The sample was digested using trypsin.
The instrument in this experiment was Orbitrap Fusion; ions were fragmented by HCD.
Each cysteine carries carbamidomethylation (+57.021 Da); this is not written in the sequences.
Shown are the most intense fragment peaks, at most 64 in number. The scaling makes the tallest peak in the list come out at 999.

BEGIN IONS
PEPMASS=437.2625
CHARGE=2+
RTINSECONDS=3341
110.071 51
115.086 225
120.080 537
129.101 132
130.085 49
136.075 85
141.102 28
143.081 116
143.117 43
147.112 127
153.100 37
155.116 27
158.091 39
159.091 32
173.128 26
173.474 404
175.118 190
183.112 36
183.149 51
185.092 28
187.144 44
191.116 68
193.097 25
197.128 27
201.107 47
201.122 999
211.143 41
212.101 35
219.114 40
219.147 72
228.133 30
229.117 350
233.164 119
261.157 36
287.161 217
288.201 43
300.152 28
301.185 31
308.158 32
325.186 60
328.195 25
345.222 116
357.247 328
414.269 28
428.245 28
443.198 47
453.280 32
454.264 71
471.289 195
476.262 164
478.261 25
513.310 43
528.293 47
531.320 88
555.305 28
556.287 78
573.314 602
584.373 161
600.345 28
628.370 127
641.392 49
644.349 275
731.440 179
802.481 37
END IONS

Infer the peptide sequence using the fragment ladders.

For precursor m/z 437.2625 and charge 2+: neutral mass 872.510 Da.

Here is the y series, read from the C-terminus and starting from water plus a proton (19.018):
y1 147.112: +128.094 = K
y3 357.247: +210.135 = a gap (could be L/I + P, in either order)
y4 471.289: +114.042 = N
y5 584.373: +113.084 = L/I
y6 731.440: +147.067 = F
y7 802.481: +71.041 = A
Delta mass, final y ion to intact peptide (MH+): 71.04 = A

From these steps alone: AAFLN(210.135 Da)K. Read L as L or I.

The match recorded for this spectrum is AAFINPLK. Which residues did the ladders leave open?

210.135: PL, 210.137 by calculation
Its calculated mass is 872.512 Da, and the precursor gives 872.510.

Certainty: near certain, 99%
Ions assigned: 115.09 a2 | 120.08 immonium F | 129.10 y1-H2O | 130.09 y1-NH3 | 143.08 b2 | 147.11 y1 | 325.19 internal INP | 357.25 y3 | 453.28 y4-H2O | 454.26 y4-NH3 | 471.29 y4 | 584.37 y5 | 731.44 y6 | 802.48 y7
Another precursor seems to contribute: DLAPMGIR, 2+, precursor 436.74. Ions: 175.12 y1 | 229.12 b2 | 288.20 y2 | 300.15 b3 | 345.22 y3 | 476.26 y4 | 573.31 y5 | 644.35 y6